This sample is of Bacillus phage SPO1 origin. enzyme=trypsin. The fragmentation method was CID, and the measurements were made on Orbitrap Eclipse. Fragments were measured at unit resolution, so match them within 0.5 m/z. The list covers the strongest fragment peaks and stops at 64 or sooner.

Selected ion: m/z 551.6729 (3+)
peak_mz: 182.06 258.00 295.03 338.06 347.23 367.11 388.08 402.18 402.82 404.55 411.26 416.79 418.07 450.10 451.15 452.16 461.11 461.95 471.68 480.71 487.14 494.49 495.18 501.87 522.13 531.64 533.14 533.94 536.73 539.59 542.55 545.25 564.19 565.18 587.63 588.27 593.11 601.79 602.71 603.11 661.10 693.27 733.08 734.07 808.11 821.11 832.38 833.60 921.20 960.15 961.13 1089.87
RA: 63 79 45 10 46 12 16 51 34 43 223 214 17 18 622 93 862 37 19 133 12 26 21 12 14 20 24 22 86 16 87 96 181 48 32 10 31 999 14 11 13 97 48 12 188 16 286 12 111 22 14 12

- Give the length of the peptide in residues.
  9 residues long.

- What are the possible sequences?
  [TMTpro]-ISDLVQEIK[TMTpro]
Assignment confidence: 0.99

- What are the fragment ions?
  347.23: y3 2+, 402.18: y4-H2O 2+, 411.26: y4 2+, 416.79: b5 2+, 451.15: y1, 452.16: y1 M+1, 461.11: y5 2+, 480.71: b6 2+, 536.73: b7-H2O 2+ or b7-NH3 2+, 545.25: b7 2+, 564.19: y2, 565.18: y2 M+1, 601.79: b8 2+, 693.27: y3, 832.38: b5

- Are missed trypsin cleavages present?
  No site was missed.